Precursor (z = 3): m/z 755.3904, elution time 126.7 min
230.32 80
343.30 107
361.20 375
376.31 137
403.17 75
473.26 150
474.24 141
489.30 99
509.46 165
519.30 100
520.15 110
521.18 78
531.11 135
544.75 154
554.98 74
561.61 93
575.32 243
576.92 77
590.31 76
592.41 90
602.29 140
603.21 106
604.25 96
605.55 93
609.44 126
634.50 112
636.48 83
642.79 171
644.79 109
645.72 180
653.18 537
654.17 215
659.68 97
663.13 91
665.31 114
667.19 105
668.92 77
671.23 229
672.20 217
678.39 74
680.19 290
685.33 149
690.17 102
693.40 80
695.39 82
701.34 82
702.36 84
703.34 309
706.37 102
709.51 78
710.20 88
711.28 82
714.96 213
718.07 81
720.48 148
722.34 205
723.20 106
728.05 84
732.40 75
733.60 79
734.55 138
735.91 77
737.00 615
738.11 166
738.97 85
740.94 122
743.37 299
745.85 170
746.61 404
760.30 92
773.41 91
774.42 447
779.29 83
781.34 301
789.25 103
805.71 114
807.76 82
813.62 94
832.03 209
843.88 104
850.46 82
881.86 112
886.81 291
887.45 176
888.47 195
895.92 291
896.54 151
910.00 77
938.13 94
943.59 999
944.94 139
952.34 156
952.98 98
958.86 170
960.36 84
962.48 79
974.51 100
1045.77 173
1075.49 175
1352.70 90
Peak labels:
| m/z | ion |
|---|---|
| 361.20 | y2 +WR |
| 474.24 | y3 +L |
| 575.32 | y4 +T |
| 703.34 | y5 +Q |
| 774.42 | y6 +A |
| 887.45 | y7 +L |
| 974.51 | y8 +S |
| 544.75 | b9 2+ |
| 602.29 | b10 2+ +D |
| 645.72 | b11 2+ +S |
| 745.85 | b13 2+ +SL |
| 781.34 | b14 2+ +A |
| 895.92 | b16 2+ +QT |
| 1045.77 | b18 2+ +LW |
| 737.00 | b13-H2O 2+ |
| 943.59 | b17-H2O 2+ |
| 685.33 | b5 or y5-H2O |
Possible sequences:
- (tmt)-ISPSASNMADSSLAQTLWR: 99%
Mods: a TMT 6/10/11-plex tag on the N-terminus | Precursor error: +1.1 ppm | Explained intensity: 32% | Bond coverage: 10 of 18 | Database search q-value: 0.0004 | Protein's organism: Paratrimastix pyriformis

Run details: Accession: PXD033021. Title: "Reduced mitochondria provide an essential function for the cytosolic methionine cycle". Biological source: Paratrimastix pyriformis. Sample details: material: cells; tmt channels: differential centrifugation subcellular fractions (LOPIT). Enzyme: trypsin. Setup: Orbitrap Fusion, CID. The fragment scans are low resolution (about ±0.5 m/z).